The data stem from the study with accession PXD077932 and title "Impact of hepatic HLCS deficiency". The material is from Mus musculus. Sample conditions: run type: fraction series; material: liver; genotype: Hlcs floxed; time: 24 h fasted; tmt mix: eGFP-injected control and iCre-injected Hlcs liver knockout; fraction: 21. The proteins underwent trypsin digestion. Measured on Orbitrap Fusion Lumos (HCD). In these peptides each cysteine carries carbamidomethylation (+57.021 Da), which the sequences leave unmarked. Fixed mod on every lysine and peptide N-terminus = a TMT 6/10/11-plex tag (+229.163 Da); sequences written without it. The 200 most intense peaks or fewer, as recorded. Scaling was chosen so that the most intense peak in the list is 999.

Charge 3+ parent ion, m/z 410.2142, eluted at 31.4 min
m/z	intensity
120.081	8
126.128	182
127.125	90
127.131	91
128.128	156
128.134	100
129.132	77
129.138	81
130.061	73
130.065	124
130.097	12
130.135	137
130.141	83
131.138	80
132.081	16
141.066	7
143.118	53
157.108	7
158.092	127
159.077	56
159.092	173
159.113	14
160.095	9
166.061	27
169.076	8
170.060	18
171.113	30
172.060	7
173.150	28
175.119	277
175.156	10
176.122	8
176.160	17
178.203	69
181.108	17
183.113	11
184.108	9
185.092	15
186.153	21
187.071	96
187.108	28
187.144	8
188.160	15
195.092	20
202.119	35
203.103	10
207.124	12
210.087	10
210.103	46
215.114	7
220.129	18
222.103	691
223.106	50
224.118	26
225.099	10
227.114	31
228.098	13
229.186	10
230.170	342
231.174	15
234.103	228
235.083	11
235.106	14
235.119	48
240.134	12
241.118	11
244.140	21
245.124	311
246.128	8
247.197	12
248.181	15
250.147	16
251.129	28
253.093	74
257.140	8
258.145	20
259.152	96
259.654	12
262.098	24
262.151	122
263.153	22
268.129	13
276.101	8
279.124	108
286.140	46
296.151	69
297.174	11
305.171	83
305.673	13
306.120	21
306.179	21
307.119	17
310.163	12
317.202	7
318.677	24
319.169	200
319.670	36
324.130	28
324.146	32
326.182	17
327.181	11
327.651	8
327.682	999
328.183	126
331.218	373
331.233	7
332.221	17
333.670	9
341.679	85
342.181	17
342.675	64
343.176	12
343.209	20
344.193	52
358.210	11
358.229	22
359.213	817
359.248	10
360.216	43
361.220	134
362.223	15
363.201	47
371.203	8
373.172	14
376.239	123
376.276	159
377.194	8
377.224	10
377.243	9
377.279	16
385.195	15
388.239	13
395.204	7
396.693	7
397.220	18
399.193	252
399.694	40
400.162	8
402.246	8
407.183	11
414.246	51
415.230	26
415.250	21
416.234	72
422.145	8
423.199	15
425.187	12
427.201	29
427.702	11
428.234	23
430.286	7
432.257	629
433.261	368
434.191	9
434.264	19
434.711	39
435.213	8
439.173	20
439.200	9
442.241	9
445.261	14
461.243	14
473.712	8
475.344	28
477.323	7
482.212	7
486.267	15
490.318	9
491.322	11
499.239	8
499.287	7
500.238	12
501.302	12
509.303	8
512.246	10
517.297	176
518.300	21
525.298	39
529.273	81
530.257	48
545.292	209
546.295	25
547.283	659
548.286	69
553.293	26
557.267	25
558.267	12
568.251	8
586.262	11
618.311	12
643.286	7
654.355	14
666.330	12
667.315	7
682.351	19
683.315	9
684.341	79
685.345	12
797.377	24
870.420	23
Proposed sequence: EWHDAVSR
Confidence: secure, 99%
Elemental formula: C51[13C]4H82N15[15N]O16
Monoisotopic mass: 1227.6199 Da
Intensity explained: 62%
Cleavages seen: 7 of 7
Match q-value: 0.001
From protein: Aldehyde dehydrogenase, mitochondrial (Aldh2, P47738)
Organism: Mus musculus
Termini: one end was not made by the enzyme
Annotated peaks:
reporter ion: 126.128
reporter ion: 127.125
reporter ion: 127.131
reporter ion: 128.128
reporter ion: 128.134
reporter ion: 129.132
reporter ion: 129.138
reporter ion: 130.135
reporter ion: 130.141
reporter ion: 131.138
int. AV-CO: 143.118
y1-H2O: 157.108
y1-NH3: 158.092
int. DA-CO: 159.077
imm W: 159.092
int. VS-CO: 159.113
imm W iso1: 160.095
int. AV: 171.113
y1: 175.119
y1 iso1: 176.122
int. DA: 187.071
int. VS: 187.108
int. HD-CO: 225.099
cleaved tag: 230.170
cleaved tag iso1: 231.174
int. AVS-H2O: 240.134
y2-H2O: 244.140
y2-NH3: 245.124
y2-NH3 iso1: 246.128
int. HD: 253.093
int. AVS: 258.145
y2: 262.151
y2 iso1: 263.153
int. DAV: 286.140
int. WH-CO: 296.151
int. HDA: 324.130
int. WH: 324.146
a1: 331.218
a1 iso1: 332.221
y6-H2O^2+: 333.670
b3^2+: 341.679
b3^2+ iso1: 342.181
y6^2+: 342.675
y6^2+ iso1: 343.176
y3-H2O: 343.209
y3-NH3: 344.193
b1: 359.213
b1 iso1: 360.216
y3: 361.220
y3 iso1: 362.223
int. DAVS: 373.172
b4^2+: 399.193
b4^2+ iso1: 399.694
y4-H2O: 414.246
y4-NH3: 415.230
y4-H2O iso1: 415.250
int. HDAV: 423.199
y7-NH3^2+: 427.201
y7-NH3^2+ iso1: 427.702
y4: 432.257
y4 iso1: 433.261
y4 iso2: 434.264
b5^2+: 434.711
b5^2+ iso1: 435.213
int. WHD: 439.173
a2: 517.297
a2 iso1: 518.300
y5-H2O: 529.273
y5-NH3: 530.257
b2: 545.292
b2 iso1: 546.295
y5: 547.283
y5 iso1: 548.286
a3: 654.355
y6-H2O: 666.330
y6-NH3: 667.315
b3: 682.351
y6: 684.341
y6 iso1: 685.345
b4: 797.377
y7: 870.420